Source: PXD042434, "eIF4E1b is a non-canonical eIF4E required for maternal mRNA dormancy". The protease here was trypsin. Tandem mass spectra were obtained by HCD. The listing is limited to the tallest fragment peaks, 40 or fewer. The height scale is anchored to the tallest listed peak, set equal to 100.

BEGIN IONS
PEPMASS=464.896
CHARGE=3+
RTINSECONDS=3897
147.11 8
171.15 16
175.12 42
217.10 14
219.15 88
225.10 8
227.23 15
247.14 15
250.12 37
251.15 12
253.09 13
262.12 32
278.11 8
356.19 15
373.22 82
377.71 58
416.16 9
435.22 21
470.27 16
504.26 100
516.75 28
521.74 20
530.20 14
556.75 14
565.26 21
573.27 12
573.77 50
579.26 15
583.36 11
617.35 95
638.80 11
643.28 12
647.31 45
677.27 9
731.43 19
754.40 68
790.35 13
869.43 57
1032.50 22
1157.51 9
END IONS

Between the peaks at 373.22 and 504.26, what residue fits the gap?
Observed 131.04, residue mass 131.04, matched to methionine (M).

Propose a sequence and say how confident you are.
VFNYN(deam)HLMPTR, high

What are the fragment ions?
y_4+ at 504.26, y_5+ at 617.35, a_2+ at 219.15, y_3+ at 373.22, y_6+ at 754.40, y_6++ at 377.71, y_7+ at 869.43, y_9++ at 573.77, y_10++ at 647.31, y_1+ at 175.12, int. NY-CO at 250.12, int. FN at 262.12, y_8++ at 516.75, y_8+ at 1032.50, y_9-NH3++ at 565.26, y_7++ at 435.22, y_3-NH3+ at 356.19, b_2+ at 247.14, int. NYN(deam)H at 530.20, int. N(deam)H at 253.09, int. HL at 251.15, y_10-NH3++ at 638.80, int. YN(deam)H at 416.16, int. N(deam)H-CO at 225.10, int. NY at 278.11

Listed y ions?
y1, y3, y4, y5, y6, y7, y8, y9 and y10.

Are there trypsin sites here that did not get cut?
None.

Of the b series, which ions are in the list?
b2.